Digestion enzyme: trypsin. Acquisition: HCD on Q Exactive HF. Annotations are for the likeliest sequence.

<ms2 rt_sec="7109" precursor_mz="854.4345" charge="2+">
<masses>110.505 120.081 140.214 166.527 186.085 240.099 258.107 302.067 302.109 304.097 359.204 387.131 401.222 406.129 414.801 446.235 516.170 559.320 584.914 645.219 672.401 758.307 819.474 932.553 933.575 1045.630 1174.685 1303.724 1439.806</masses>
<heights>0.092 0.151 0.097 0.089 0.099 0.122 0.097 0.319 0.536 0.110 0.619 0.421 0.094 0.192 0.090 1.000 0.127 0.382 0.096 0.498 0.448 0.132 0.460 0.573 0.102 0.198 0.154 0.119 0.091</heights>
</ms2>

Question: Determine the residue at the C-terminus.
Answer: Arginine, symbol R.

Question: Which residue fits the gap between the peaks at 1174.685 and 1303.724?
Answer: The distance between the peaks is 129.039, which fits the residue mass of glutamate (E), 129.043.

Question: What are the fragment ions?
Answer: F immonium (120.081) | b2-H2O+ (240.099) | b2+ (258.107) | y3+ (359.204) | b3-H2O+ (387.131) | int M[Oxidation]EE (406.129) | y4+ (446.235) | b4-H2O+ (516.170) | y5+ (559.320) | b5-H2O+ (645.219) | y6+ (672.401) | b6-H2O+ (758.307) | y7+ (819.474) | y8+ (932.553) | y9+ (1045.630) | y10+ (1174.685) | y11+ (1303.724)

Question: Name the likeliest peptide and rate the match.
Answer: EQM[Oxidation]EEILFLLSPSR
Assignment confidence: 0.99

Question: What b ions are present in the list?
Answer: b2.

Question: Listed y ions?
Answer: y3, y4, y5, y6, y7, y8, y9, y10 and y11.